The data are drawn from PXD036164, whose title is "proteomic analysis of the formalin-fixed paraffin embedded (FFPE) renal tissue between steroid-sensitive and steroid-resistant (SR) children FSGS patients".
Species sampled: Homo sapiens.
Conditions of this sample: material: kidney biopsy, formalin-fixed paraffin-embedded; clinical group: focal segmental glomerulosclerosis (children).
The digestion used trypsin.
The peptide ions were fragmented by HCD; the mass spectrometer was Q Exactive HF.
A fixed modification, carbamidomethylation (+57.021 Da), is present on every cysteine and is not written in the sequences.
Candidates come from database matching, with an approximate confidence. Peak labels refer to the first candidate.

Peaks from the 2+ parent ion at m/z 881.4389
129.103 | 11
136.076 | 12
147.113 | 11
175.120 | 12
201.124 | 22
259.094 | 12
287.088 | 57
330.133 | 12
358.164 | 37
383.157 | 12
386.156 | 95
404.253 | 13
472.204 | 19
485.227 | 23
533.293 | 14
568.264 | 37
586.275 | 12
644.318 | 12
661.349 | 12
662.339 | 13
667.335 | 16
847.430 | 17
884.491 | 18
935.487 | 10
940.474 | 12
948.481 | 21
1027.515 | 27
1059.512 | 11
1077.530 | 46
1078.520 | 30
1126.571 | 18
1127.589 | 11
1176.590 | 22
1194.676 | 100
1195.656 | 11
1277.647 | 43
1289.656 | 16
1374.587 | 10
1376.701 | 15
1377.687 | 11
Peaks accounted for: y1-H2O = 129.103 | y1 = 147.113 | internal VT = 201.124 | a2 = 259.094 | b2 = 287.088 | a3 = 358.164 | b3 = 386.156 | y4 = 404.253 | b4 = 485.227 | y5 = 533.293 | b5-H2O = 568.264 | b5 = 586.275 | y6-NH3 = 644.318 | y6 = 661.349 | b6-H2O = 667.335 | y7 = 847.430 | y8 = 948.481 | y9-H2O = 1059.512 | y9 = 1077.530 | y10 = 1176.590 | y11 = 1277.647 | y12 = 1376.701
Top hit: (fo)-EEVVTVETWQEGSLK
Conf.: 90%
PTMs: formylation on the N-terminus; Formula: C77H120N18O29; Explained intensity: 61%; Bond coverage: 11 of 14; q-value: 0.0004; From protein: Glutathione S-transferase P (GSTP1, P09211); Location: 31-45; Organism: Homo sapiens; Order not shown by the fragments: E1-E2, G12-L14